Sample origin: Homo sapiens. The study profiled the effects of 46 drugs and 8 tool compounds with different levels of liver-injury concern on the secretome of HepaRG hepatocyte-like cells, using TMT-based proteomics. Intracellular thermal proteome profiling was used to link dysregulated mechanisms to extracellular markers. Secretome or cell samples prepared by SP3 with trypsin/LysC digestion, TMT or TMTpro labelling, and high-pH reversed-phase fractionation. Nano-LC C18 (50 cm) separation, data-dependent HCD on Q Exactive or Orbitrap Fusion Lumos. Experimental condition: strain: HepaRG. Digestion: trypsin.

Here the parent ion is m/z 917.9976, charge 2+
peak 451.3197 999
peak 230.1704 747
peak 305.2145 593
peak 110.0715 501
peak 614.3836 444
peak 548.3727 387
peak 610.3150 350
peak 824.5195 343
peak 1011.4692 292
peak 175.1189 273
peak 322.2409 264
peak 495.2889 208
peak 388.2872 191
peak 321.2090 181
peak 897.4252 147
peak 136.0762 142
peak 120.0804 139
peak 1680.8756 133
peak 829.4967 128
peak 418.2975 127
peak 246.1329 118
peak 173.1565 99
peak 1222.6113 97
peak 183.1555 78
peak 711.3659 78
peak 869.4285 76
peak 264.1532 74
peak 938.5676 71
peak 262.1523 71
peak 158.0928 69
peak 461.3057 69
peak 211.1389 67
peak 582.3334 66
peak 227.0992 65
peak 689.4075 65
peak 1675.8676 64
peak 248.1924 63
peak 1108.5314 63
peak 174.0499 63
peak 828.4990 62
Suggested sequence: (+304.21)-W(+3.99)DTGENPIYK(+304.21)
Match confidence: probable, 90%
Alternative assignments: none found
PTMs: a TMTpro tag on the N-terminus, oxidation to kynurenine on W1 and a TMTpro tag on K10
Precursor error: +2.6 ppm
Intensity explained: 47%
Backbone bonds with an ion: 8 of 9
Taxon: Homo sapiens
Observed mass: 1833.981 Da
Residues the ladder does not order: G4-E5
Fragment assignments: 136.0762 imm(Y); 305.2145 whole tag; 451.3197 y1+; 495.2889 b1+; 610.3150 b2+; 614.3836 y2+; 711.3659 b3+; 824.5195 y4+; 869.4285 a5+; 897.4252 b5+; 938.5676 y5+; 1011.4692 b6+; 1108.5314 b7+